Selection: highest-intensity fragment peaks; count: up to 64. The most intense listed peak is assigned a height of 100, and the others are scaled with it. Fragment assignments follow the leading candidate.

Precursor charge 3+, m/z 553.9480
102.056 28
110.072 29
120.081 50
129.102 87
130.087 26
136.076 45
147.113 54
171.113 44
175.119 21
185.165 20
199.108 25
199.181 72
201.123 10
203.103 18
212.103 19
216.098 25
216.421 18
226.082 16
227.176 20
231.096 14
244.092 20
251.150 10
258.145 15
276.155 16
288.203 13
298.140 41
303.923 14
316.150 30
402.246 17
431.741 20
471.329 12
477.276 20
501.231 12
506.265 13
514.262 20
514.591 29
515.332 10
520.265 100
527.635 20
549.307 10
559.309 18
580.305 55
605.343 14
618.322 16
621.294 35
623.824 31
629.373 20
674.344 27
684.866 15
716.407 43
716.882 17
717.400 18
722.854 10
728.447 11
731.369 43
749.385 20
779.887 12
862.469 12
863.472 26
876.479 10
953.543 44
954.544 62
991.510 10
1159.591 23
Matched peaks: 147.113 y(1), 276.155 y(2), 506.265 y(4), 621.294 y(5), 749.385 y(6), 862.469 y(7), 431.741 y(7)^2+, 991.510 y(8), 1159.591 y(10), 580.305 y(10)^2+, 623.824 y(11)^2+, 674.344 y(12)^2+, 731.369 y(13)^2+, 779.887 y(14)^2+, 520.265 y(14)^3+, 199.108 b(2), 501.231 b(5), 129.102 y(1)-H2O, 130.087 y(1)-NH3, 258.145 y(2)-H2O, 722.854 y(13)-NH3^2+, 171.113 a(2), 298.140 PAE internal, 102.056 E immonium
Peptide: TPNTSPAELKDMVEK (high)
Mods: none
Elemental formula: C70H118N18O26S
Mass error: +2.2 ppm
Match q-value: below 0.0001
Species: Mus musculus
Looks chimeric with: ENFSNINLR (2+), giving 175.119 y(1), 244.092 b(2), 288.203 y(2), 402.246 y(3), 515.332 y(4), 629.373 y(5), 716.407 y(6), 863.472 y(7)

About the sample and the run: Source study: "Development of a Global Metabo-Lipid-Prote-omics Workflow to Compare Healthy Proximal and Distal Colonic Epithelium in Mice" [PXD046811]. Species sampled: Mus musculus. Recorded for this sample: genotype: wild type; health: healthy. Digestion enzyme: trypsin. How were the spectra acquired? On Q Exactive HF-X, using HCD.